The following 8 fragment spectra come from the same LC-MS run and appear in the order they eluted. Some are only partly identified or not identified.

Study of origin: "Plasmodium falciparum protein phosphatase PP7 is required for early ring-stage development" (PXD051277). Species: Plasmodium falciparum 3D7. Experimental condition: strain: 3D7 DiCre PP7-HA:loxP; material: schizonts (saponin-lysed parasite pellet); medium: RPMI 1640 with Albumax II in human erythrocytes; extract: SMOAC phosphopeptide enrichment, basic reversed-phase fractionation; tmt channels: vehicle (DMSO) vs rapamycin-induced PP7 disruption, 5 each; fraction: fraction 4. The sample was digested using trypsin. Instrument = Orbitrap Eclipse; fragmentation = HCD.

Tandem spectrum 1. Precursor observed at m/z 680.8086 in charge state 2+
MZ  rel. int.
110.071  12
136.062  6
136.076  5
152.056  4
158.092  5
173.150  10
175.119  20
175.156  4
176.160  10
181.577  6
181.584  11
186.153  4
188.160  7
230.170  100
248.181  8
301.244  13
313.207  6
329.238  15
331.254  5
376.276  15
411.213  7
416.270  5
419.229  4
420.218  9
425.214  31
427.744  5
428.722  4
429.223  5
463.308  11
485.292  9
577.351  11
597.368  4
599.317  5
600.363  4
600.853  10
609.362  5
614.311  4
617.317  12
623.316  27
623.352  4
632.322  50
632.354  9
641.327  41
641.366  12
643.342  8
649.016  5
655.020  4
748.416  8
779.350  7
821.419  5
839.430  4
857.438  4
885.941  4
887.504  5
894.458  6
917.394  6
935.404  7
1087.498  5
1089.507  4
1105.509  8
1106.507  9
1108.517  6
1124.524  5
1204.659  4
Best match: [+229.1629]-VSS[+79.9663]HTDYSR
Match confidence: fair
Not ruled out: [+229.1629]-VSSHT[+79.9663]DYSR (speculative)
Positional isomers that this scan does not fully resolve.
Protein's organism: Plasmodium falciparum
Neutral mass: 1359.603 Da
Labelled peaks under the best match:
  110.071 H immonium
  136.076 Y immonium
  158.092 y1-NH3
  175.119 y1
  230.170 cleaved tag
  301.244 a1
  329.238 b1
  416.270 b2
  425.214 y3
  485.292 b3-H3PO4

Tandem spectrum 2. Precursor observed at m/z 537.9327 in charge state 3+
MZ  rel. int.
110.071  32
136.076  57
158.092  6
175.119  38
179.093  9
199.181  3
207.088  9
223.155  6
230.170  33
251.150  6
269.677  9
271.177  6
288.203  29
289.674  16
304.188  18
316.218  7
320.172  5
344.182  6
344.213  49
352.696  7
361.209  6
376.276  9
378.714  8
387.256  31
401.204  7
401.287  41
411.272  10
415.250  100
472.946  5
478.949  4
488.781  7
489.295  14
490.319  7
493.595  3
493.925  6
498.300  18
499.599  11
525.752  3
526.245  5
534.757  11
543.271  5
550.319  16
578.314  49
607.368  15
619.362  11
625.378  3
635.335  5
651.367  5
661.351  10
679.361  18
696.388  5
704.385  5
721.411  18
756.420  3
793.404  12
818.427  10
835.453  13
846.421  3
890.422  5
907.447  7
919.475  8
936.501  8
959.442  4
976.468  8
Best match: [+229.1629]-NAYTNNS[+79.9663]HIIR
Match confidence: firm
Modified residues: a TMT 6/10/11-plex tag on the N-terminus and phosphorylation on S7
Explained intensity: 73%
Bond coverage: 10 of 10
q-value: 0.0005
Protein's organism: Plasmodium falciparum
Neutral mass: 1610.776 Da
Labelled peaks:
  110.071 H immonium
  136.076 Y immonium
  158.092 y1-NH3
  175.119 y1
  223.155 int HI-CO
  230.170 cleaved tag
  251.150 int HI
  269.677 y4^2+
  271.177 y2-NH3
  288.203 y2
  304.188 y5-H3PO4^2+
  316.218 a1
  344.213 b1
  361.209 y6-H3PO4^2+
  387.256 a2
  401.287 y3
  415.250 b2
  550.319 a3
  578.314 b3
  607.368 y5-H3PO4
  651.367 a4
  661.351 b4-H2O
  679.361 b4
  721.411 y6-H3PO4
  793.404 b5
  835.453 y7-H3PO4
  890.422 b6-NH3
  907.447 b6
  936.501 y8-H3PO4
  976.468 b7-H3PO4

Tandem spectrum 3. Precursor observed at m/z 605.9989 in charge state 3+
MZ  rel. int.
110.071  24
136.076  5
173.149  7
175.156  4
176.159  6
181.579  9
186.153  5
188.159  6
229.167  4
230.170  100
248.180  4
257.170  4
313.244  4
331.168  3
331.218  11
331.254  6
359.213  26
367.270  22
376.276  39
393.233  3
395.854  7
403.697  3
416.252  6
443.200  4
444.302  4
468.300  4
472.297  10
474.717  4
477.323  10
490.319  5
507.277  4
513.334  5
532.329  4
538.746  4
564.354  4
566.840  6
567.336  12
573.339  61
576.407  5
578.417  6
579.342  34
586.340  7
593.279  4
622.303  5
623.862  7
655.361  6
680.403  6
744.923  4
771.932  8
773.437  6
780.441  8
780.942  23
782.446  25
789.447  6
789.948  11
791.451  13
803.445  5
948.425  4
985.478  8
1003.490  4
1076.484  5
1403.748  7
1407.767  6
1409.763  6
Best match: [+229.1629]-EINS[+79.9663]QSDK[+229.1629]K[+229.1629]
Match confidence: firm
Modified residues: a TMT 6/10/11-plex tag on the N-terminus, phosphorylation on S4, a TMT 6/10/11-plex tag on K8 and a TMT 6/10/11-plex tag on K9
Explained intensity: 47%
Bond coverage: 7 of 8
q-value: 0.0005
Protein's organism: Plasmodium falciparum
Neutral mass: 1814.975 Da
Labelled peaks:
  230.170 cleaved tag
  331.218 a1
  359.213 b1
  367.270 y2^2+
  376.276 y1
  444.302 a2
  468.300 y4^2+
  472.297 b2
  532.329 y5^2+
  566.840 y6-H3PO4^2+
  573.339 prec-H3PO4^3+
  586.340 b3
  623.862 y7-H3PO4^2+
  655.361 b4-H3PO4
  680.403 y8-H3PO4^2+
  985.478 b7-H3PO4

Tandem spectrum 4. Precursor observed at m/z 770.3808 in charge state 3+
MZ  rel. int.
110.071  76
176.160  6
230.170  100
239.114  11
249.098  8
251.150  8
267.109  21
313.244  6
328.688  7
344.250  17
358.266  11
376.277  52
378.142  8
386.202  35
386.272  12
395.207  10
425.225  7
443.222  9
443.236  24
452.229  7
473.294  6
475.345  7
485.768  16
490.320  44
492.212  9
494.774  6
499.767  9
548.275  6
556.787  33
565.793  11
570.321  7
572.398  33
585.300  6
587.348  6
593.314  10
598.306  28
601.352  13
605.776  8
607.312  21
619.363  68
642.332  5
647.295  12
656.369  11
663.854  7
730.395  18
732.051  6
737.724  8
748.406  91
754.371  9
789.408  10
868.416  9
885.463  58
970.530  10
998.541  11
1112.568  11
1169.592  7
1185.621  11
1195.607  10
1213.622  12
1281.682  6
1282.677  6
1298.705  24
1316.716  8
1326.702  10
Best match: [+229.1629]-RSNS[+79.9663]DNLNTLHEENK[+229.1629]
Match confidence: firm
Modified residues: a TMT 6/10/11-plex tag on the N-terminus, phosphorylation on S4 and a TMT 6/10/11-plex tag on K15
Explained intensity: 69%
Bond coverage: 10 of 14
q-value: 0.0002
Protein's organism: Plasmodium falciparum
Neutral mass: 2308.121 Da
Labelled peaks:
  110.071 H immonium
  230.170 cleaved tag
  239.114 int HE-CO
  249.098 int HE-H2O
  251.150 int LH
  267.109 int HE
  328.688 b4-H3PO4^2+
  358.266 y1-H2O
  376.277 y1
  386.202 b5-H3PO4^2+
  386.272 b1
  443.222 b6-H3PO4^2+
  443.236 y5^2+
  490.320 y2
  492.212 b6^2+
  499.767 b7-H3PO4^2+
  556.787 b8-H3PO4^2+
  570.321 b3-NH3
  587.348 b3
  601.352 y3-H2O
  605.776 b8^2+
  619.363 y3
  647.295 b9-H2O^2+
  656.369 b4-H3PO4
  730.395 y4-H2O
  737.724 prec-H3PO4^3+
  748.406 y4
  885.463 y5
  998.541 y6
  1112.568 b8-H3PO4

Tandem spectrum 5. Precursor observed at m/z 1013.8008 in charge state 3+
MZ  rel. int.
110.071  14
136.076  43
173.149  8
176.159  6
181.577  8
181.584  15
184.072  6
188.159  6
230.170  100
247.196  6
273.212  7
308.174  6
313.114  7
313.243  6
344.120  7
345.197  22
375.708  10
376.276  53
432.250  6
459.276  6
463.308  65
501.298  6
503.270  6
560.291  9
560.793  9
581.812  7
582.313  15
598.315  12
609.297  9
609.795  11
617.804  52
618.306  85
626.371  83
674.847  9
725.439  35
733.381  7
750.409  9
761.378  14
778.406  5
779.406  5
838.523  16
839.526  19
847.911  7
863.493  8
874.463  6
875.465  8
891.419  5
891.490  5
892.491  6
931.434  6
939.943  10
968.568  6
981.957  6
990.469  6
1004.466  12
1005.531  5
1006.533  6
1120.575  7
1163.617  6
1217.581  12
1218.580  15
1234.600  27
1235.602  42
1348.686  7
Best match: [+229.1629]-DRNYINNDLYS[+79.9663]NS[+79.9663]NELVYSK[+229.1629]
Match confidence: tentative
Not ruled out: [+229.1629]-DRNYINNDLY[+79.9663]SNS[+79.9663]NELVYSK[+229.1629] (speculative); [+229.1629]-DRNYINNDLY[+79.9663]S[+79.9663]NSNELVYSK[+229.1629] (speculative)
Positional isomers that this scan does not fully resolve.
Protein's organism: Plasmodium falciparum
Neutral mass: 3038.381 Da
Labelled peaks under the best match:
  136.076 Y immonium
  230.170 cleaved tag
  308.174 b3^2+
  344.120 int NND
  345.197 b1
  376.276 y1
  463.308 y2
  501.298 b2
  503.270 b6^2+
  560.291 b7^2+
  560.793 b7^2+ isotope
  598.315 b3-NH3
  609.297 b8-NH3^2+
  609.795 b8-NH3^2+ isotope
  617.804 b8^2+
  626.371 y3
  725.439 y4
  750.409 a4
  761.378 b4-NH3
  778.406 b4
  779.406 b4 isotope
  838.523 y5
  863.493 a5
  874.463 b5-NH3
  891.490 b5
  892.491 b5 isotope
  1005.531 b6
  1006.533 b6 isotope
  1217.581 b8-NH3
  1218.580 b8-NH3 isotope
  1234.600 b8

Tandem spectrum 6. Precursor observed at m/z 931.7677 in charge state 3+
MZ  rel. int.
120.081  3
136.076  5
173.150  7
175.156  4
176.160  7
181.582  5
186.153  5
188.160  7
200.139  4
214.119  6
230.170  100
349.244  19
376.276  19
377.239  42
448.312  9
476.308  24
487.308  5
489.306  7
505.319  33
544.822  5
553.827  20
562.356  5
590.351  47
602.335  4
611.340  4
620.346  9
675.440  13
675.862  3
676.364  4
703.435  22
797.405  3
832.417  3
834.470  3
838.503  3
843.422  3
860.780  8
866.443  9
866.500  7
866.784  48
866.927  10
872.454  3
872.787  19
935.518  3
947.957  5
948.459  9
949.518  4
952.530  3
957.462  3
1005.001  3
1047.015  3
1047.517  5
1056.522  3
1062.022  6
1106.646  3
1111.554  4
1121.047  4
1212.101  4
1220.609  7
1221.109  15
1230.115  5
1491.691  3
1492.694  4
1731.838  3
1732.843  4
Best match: [+229.1629]-FVNIYS[+79.9663]S[+79.9663]NEEDEK[+229.1629]DEK[+229.1629]
Match confidence: firm
Modified residues: a TMT 6/10/11-plex tag on the N-terminus, phosphorylation on S6, phosphorylation on S7, a TMT 6/10/11-plex tag on K13 and a TMT 6/10/11-plex tag on K16
Explained intensity: 64%
Bond coverage: 13 of 15
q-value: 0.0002
Protein's organism: Plasmodium falciparum
Neutral mass: 2792.281 Da
Labelled peaks:
  120.081 F immonium
  136.076 Y immonium
  214.119 int VN
  230.170 cleaved tag
  349.244 a1
  376.276 y1
  377.239 b1
  448.312 a2
  476.308 b2
  487.308 y2-H2O
  489.306 y4^2+
  505.319 y2
  544.822 y5-H2O^2+
  553.827 y5^2+
  562.356 a3
  590.351 b3
  602.335 y3-H2O
  611.340 y6^2+
  620.346 y3
  675.440 a4
  675.862 y7^2+
  676.364 y7^2+ isotope
  703.435 b4
  797.405 y9^2+
  838.503 a5
  866.500 b5
  935.518 b6-H3PO4
  1106.646 y5

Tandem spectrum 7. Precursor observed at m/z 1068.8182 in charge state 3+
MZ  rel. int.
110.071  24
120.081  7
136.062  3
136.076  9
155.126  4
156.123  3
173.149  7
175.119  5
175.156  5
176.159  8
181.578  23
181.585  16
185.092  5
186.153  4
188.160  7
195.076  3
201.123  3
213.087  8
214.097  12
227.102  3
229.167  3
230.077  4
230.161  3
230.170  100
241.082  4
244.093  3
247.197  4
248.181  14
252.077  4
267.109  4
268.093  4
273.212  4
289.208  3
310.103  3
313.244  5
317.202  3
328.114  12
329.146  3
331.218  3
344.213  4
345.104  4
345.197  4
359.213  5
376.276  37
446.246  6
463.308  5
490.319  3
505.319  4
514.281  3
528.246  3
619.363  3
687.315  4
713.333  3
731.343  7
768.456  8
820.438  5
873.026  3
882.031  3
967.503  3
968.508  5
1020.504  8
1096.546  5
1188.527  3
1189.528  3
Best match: [+229.1629]-SETS[+79.9663]DINDDLINVDMHEFSNNEK[+229.1629]
Match confidence: fair
Not ruled out: [+229.1629]-SET[+79.9663]SDINDDLINVDMHEFSNNEK[+229.1629] (speculative)
Positional isomers that this scan does not fully resolve.
Protein's organism: Plasmodium falciparum
Neutral mass: 3203.433 Da
Labelled peaks under the best match:
  110.071 H immonium
  120.081 F immonium
  230.170 cleaved tag
  289.208 a1
  317.202 b1
  329.146 int NVD
  345.104 int NDD
  376.276 y1
  446.246 b2
  505.319 y2
  619.363 y3
  731.343 b5-H3PO4
  820.438 y5
  967.503 y6
  1096.546 y7
  1188.527 b9-H3PO4
  1189.528 b9-H3PO4 isotope

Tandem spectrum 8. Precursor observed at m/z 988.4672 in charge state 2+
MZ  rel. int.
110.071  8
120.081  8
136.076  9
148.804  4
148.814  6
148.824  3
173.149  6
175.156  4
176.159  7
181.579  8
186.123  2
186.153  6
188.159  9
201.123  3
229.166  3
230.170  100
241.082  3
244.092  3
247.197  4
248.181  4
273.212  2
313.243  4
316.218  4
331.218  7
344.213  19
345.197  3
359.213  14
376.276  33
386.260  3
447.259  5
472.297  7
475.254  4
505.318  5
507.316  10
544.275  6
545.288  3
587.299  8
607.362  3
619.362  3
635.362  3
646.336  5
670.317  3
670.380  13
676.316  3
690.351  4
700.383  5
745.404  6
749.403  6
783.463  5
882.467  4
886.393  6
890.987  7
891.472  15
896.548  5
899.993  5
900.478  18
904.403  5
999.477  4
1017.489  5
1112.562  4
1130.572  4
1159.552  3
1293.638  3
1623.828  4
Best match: [+229.1629]-EIYNLS[+79.9663]FT[+79.9663]NEK[+229.1629]
Match confidence: firm
Modified residues: a TMT 6/10/11-plex tag on the N-terminus, phosphorylation on S6, phosphorylation on T8 and a TMT 6/10/11-plex tag on K11
Explained intensity: 41%
Bond coverage: 7 of 10
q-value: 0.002
Protein's organism: Plasmodium falciparum
Neutral mass: 1974.920 Da
Labelled peaks:
  120.081 F immonium
  136.076 Y immonium
  230.170 cleaved tag
  331.218 a1
  359.213 b1
  376.276 y1
  472.297 b2
  505.318 y2
  607.362 a3
  619.362 y3
  635.362 b3
  749.403 b4